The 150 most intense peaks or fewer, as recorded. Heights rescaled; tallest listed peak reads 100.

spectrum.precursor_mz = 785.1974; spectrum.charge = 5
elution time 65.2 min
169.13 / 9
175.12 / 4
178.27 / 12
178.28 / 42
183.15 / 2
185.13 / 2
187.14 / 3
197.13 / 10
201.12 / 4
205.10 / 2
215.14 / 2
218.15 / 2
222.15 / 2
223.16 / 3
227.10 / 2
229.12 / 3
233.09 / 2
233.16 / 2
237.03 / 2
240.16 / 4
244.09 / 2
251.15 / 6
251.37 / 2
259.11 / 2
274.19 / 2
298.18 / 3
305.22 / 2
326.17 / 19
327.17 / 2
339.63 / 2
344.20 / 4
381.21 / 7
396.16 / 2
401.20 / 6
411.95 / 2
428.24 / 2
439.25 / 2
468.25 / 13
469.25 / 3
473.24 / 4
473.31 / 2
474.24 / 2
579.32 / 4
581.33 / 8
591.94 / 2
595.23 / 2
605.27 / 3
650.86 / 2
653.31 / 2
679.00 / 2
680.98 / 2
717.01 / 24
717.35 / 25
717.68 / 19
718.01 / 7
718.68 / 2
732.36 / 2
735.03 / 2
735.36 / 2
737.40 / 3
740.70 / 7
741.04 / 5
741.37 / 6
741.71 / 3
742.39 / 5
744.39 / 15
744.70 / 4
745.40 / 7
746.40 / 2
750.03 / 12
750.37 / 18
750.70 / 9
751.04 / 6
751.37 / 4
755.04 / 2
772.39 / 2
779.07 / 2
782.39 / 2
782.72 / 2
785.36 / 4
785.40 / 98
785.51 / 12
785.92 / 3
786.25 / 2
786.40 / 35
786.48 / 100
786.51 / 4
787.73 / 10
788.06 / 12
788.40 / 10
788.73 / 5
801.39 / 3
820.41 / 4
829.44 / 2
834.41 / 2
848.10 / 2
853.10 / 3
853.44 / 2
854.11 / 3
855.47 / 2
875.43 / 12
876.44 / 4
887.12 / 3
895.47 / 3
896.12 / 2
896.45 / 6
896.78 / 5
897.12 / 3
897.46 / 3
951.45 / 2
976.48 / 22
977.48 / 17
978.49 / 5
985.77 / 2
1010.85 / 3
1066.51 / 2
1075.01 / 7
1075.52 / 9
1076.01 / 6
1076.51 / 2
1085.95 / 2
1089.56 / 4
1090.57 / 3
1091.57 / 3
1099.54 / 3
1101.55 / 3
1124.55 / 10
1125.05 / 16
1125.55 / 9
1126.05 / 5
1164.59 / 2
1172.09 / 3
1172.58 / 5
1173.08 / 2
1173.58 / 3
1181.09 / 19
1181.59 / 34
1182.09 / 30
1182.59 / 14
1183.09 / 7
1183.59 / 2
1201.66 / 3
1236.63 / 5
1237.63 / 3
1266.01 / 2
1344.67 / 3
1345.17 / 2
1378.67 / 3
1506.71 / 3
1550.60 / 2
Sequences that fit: {"HLTNLYLEDKPEHISQDDVLPVEFLTMYISYAK": 0.99}
Modified residues: none
Chemical formula: C180H273N41O55S
Monoisotopic mass: 3920.9546 Da
Mass error: -1.0 ppm
Protein's organism: Saccharomyces cerevisiae
Measured neutral mass: 3920.951 Da
Peaks accounted for: 1181.59 [b20 2+ isotope] | 1182.09 [b20 2+ 2nd isotope] | 717.35 [b18 3+ isotope] | 717.01 [b18 3+] | 976.48 [y8] | 717.68 [b18 3+ 2nd isotope] | 326.17 [internal PVE] | 1181.09 [b20 2+] | 750.37 [b19 3+ isotope] | 977.48 [y8 isotope] | 1125.05 [b19 2+ isotope] | 744.39 [y6] | 1182.59 [b20 2+ 3rd isotope] | 468.25 [y4] | 750.03 [b19 3+] | 875.43 [y7] | 788.06 [b20 3+ isotope] | 1124.55 [b19 2+] | 788.40 [b20 3+ 2nd isotope] | 787.73 [b20 3+] | 197.13 [internal PV] | 169.13 [internal PV-CO] | 1075.52 [b18 2+ isotope] | 750.70 [b19 3+ 2nd isotope] | 1125.55 [b19 2+ 2nd isotope] | 581.33 [y5] | 718.01 [b18 3+ 3rd isotope] | 381.21 [y3] | 1075.01 [b18 2+] | 745.40 [y6 isotope] | 251.15 [b2] | 896.45 [b23 3+ isotope] | 1076.01 [b18 2+ 2nd isotope] | 751.04 [b19 3+ 3rd isotope] | 1172.58 [b20-NH3 2+] | 1236.63 [y10] | 742.39 [b6] | 1126.05 [b19 2+ 3rd isotope] | 788.73 [b20 3+ 3rd isotope] | 896.78 [b23 3+ 2nd isotope] | 978.49 [y8 2nd isotope] | 1089.56 [y9] | 579.32 [b5] | 876.44 [y7 isotope] | 473.24 [internal PVEF] | 201.12 [y2-NH3] | 1090.57 [y9 isotope] | 229.12 [internal VE] | 1173.58 [b20-NH3 2+ 2nd isotope] | 897.12 [b23 3+ 3rd isotope] | 853.10 [b22 3+] | 1237.63 [y10 isotope] | 187.14 [internal LT-CO] | 1099.54 [b9] | 1172.09 [b20-H2O 2+] | 469.25 [y4 isotope] | 223.16 [a2] | 1101.55 [y19-NH3 2+] | 1091.57 [y9 2nd isotope] | 896.12 [b23 3+] | 1066.51 [b18-NH3 2+] | 233.09 [internal TM] | 1173.08 [b20-NH3 2+ isotope] | 205.10 [internal TM-CO] | 746.40 [y6 2nd isotope] | 327.17 [internal PVE isotope] | 227.10 [internal PE] | 1076.51 [b18 2+ 3rd isotope] | 218.15 [y2] | 439.25 [internal LPVE] | 772.39 [y13-H2O 2+] | 428.24 [b7 2+] | 474.24 [internal PVEF isotope] | 396.16 [internal TMY] | 215.14 [internal LT] | 855.47 [b7] | 244.09 [internal QD]

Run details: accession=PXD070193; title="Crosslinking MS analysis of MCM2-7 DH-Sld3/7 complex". Sample species: Saccharomyces cerevisiae. Sample conditions: run type: fraction series; material: purified MCM2-7 double hexamer-Sld3/Sld7 protein complex; treatment: BS3 crosslinking; dose: 5 mM BS3; extract: tryptic peptides, size exclusion enriched crosslinked peptides; fraction: SEC fraction 5. The protease here was trypsin. Spectrometer: Orbitrap Fusion Lumos.